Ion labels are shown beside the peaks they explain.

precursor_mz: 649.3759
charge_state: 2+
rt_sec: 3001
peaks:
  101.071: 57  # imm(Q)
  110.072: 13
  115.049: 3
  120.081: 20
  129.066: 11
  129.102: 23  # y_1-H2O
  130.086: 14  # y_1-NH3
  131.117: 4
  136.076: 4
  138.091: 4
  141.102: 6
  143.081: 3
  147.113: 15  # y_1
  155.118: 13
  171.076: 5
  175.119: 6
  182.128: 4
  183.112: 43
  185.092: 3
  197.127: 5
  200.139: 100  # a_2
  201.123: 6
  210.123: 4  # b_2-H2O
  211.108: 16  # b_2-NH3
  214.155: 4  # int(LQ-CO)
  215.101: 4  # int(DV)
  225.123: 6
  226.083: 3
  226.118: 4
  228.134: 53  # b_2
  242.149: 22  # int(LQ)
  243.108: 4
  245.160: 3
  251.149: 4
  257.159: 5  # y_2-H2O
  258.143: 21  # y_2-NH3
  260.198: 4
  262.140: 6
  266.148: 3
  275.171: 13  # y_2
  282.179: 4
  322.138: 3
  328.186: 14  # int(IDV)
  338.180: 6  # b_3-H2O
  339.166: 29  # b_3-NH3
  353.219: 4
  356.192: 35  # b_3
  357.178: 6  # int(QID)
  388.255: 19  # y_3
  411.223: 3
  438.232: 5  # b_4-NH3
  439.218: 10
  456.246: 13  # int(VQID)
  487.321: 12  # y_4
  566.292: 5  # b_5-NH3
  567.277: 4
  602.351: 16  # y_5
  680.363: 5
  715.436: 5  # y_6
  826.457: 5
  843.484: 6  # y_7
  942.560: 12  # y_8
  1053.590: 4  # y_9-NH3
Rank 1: NLQVQIDVLQK (firm)
Calculated mass: 1296.7402 Da
Share of listed intensity explained: 70%
Backbone bonds with an ion: 9 of 10
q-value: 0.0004
Protein match: Envoplakin (EVPL, Q92817)
Residues: 1501-1511
Observed mass: 1296.737 Da
Residues whose order the peaks leave open: N1-L2

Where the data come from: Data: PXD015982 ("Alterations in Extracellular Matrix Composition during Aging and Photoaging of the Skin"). The sample analysed here came from Homo sapiens. Sample details: material: skin, inner arm (sun-protected). The peptides result from digestion with trypsin. Spectra from LTQ Orbitrap Velos.